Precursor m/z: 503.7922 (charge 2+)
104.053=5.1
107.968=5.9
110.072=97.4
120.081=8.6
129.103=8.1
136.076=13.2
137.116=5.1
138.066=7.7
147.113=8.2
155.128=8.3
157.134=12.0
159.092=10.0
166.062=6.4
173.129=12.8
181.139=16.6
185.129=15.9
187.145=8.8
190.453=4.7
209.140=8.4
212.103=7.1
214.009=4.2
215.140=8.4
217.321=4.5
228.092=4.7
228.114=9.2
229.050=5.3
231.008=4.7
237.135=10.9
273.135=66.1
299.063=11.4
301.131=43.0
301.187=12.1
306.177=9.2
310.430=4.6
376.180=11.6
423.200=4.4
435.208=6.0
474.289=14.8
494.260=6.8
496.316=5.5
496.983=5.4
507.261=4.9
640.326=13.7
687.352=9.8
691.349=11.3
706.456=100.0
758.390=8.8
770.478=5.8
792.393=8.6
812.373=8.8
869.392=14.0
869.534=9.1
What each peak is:
| m/z | ion |
|---|---|
| 110.072 | immonium H |
| 136.076 | immonium Y |
| 181.139 | y1 |
| 187.145 | internal LT-CO |
| 215.140 | internal LT |
| 273.135 | a2 |
| 301.131 | b2 |
| 496.316 | y4 |
| 706.456 | y6 |
| 869.534 | y7 |
Top hit: HYPLTTLR[Label:13C(6)] (very likely, 95%)
Modifications: a heavy SILAC label on R8 | Calculated mass: 1005.5703 Da | From protein: Tensin-4 (TNS4, Q8IZW8) | Organism: Homo sapiens | Precursor neutral mass: 1005.570 Da | Order taken from the database: P3-L4, T5-L7

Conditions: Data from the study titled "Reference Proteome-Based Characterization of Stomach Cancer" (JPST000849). The sample comes from Homo sapiens. Sample details: strain: SNU-1; material: cells; health: stomach cancer; fraction: fraction 7. Enzyme used for proteolysis: trypsin. Which instrument and fragmentation? Q Exactive and HCD.